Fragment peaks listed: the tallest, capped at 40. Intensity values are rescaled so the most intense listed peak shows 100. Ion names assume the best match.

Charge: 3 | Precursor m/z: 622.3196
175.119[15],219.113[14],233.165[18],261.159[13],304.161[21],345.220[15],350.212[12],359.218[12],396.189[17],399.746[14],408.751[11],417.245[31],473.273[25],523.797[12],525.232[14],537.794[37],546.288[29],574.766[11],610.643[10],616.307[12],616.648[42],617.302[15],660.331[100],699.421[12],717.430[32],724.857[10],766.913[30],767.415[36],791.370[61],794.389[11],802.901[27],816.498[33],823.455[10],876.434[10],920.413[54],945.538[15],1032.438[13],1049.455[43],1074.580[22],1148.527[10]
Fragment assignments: 175.119: y1 +R, 304.161: y2 +E, 417.245: y3 +L, 546.288: y4 +E, 660.331: y5 +N, 791.370: y6 +M, 396.189: y6++, 920.413: y7 +E, 1049.455: y8 +E, 525.232: y8++, 1148.527: y9 +V, 574.766: y9++, 802.901: y13++, 876.434: y14++ +F, 261.159: b2 +LF, 717.430: b6, 359.218: b6++, 816.498: b7 +V, 408.751: b7++, 945.538: b8 +E, 473.273: b8++, 1074.580: b9 +E, 537.794: b9++, 724.857: b12++ +MNE, 794.389: y13-NH3++, 699.421: b6-H2O, 350.212: b6-H2O++, 399.746: b7-H2O++, 233.165: a2, 616.648: precursor-NH3+++
Putative peptide: LFKNITVEEMNELER [confident, 99%]
Modified residues: none
Theoretical neutral mass: 1863.9400 Da
Precursor error: -1.6 ppm
Backbone bonds with an ion: 11 of 14
Measured neutral mass: 1863.937 Da
Order taken from the database: K3-T6

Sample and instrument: Conditions of this sample: run type: standard. Method used for fragmentation: HCD. Origin: chemical peptide synthesis.